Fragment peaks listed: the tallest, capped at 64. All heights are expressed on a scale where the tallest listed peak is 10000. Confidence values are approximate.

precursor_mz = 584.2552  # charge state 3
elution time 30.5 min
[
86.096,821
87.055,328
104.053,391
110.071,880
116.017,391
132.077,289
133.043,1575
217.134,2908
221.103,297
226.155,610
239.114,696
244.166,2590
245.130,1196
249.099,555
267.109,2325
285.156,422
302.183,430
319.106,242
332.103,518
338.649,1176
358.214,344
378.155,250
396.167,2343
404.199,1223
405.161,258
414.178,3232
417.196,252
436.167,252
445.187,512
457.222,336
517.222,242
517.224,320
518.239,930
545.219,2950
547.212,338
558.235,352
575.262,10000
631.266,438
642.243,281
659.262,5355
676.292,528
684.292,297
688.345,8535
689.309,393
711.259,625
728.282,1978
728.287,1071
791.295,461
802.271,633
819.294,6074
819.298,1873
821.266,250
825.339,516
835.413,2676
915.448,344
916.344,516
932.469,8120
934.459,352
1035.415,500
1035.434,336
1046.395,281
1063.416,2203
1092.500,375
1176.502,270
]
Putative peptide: HEFMNC(cam)PFLGNC(cam)PK [very high]
Modified residues: carbamidomethylation on C6 and carbamidomethylation on C12
Monoisotopic mass: 1749.7426 Da
Matched intensity: 86%
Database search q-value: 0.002
Observed mass: 1749.744 Da
Labelled peaks:
[
86.096,821 imm L/I
87.055,328 imm N
104.053,391 imm M
110.071,880 imm H
116.017,391 ?
132.077,289 ?
133.043,1575 imm C(cam)
217.134,2908 internal PF-CO
221.103,297 ?
226.155,610 y2-H2O
239.114,696 a2
244.166,2590 y2
245.130,1196 internal PF
249.099,555 b2-H2O
267.109,2325 b2
285.156,422 internal LGN
302.183,430 ?
319.106,242 ?
332.103,518 internal GNC(cam)
338.649,1176 ?
358.214,344 internal PFL
378.155,250 ?
396.167,2343 b3-H2O
404.199,1223 y3
405.161,258 internal C(cam)PF
414.178,3232 b3
417.196,252 ?
436.167,252 ?
445.187,512 internal LGNC(cam)
457.222,336 ?
517.222,242 ?
517.224,320 a4
518.239,930 y4
545.219,2950 b4
547.212,338 ?
558.235,352 y5-NH3
575.262,10000 y5
631.266,438 a5
642.243,281 ?
659.262,5355 b5
676.292,528 ?
684.292,297 ?
688.345,8535 y6
689.309,393 internal PFLGNC(cam)
711.259,625 ?
728.282,1978 ?
728.287,1071 ?
791.295,461 a6
802.271,633 b6-NH3
819.294,6074 b6
819.298,1873 ?
821.266,250 ?
825.339,516 ?
835.413,2676 y7
915.448,344 y8-NH3
916.344,516 b7
932.469,8120 y8
934.459,352 ?
1035.415,500 a8
1035.434,336 ?
1046.395,281 b8-NH3
1063.416,2203 b8
1092.500,375 y9
1176.502,270 b9
]

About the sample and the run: Biological source: Schistosoma haematobium. Digestion enzyme: trypsin. The instrument used was TripleTOF 5600.